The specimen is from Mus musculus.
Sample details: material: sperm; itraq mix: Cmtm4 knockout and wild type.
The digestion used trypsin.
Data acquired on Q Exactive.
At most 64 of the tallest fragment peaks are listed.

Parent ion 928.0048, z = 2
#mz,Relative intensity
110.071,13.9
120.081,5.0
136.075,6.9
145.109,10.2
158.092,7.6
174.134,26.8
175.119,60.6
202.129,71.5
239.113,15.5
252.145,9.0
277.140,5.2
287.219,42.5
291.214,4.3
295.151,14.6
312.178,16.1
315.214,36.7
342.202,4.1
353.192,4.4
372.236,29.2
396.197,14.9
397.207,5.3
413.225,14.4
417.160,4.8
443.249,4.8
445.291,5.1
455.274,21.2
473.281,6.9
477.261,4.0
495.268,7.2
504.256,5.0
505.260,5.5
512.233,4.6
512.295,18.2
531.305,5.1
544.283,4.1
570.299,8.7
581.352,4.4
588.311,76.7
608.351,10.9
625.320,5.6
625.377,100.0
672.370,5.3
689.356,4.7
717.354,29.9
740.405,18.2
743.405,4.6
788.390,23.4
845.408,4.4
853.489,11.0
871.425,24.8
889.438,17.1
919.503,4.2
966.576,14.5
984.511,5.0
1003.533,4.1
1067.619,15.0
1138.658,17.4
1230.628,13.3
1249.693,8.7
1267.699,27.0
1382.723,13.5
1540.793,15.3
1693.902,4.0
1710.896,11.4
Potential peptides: {"[+144.1021]-GIGTDEATIIDIVTHR": "99%"}
Mods: an iTRAQ 4-plex tag on the N-terminus; Formula: C77[13C]3H135N22[15N]O27; Calculated mass: 1853.9969 Da; Precursor error: -1.0 ppm; Backbone bonds with an ion: 15 of 15; Measured neutral mass: 1853.995 Da
Peak labels: 175.119 (y1) | 312.178 (y2) | 413.225 (y3) | 512.295 (y4) | 625.377 (y5) | 740.405 (y6) | 853.489 (y7) | 966.576 (y8) | 1067.619 (y9) | 1138.658 (y10) | 1267.699 (y11) | 1382.723 (y12) | 1540.793 (y14) | 202.129 (b1) | 315.214 (b2) | 372.236 (b3) | 473.281 (b4) | 588.311 (b5) | 717.354 (b6) | 788.390 (b7) | 889.438 (b8) | 1230.628 (b11) | 158.092 (y1-NH3) | 295.151 (y2-NH3) | 396.197 (y3-NH3) | 495.268 (y4-NH3) | 608.351 (y5-NH3) | 1249.693 (y11-H2O) | 455.274 (b4-H2O) | 570.299 (b5-H2O) | 871.425 (b8-H2O) | 984.511 (b9-H2O) | 174.134 (a1) | 287.219 (a2) | 445.291 (a4) | 689.356 (a6) | 239.113 (int(TH)) | 342.202 (int(IID)) | 417.160 (int(TDEA)) | 443.249 (int(TIID)) | 110.071 (immonium H) | 145.109 (whole tag)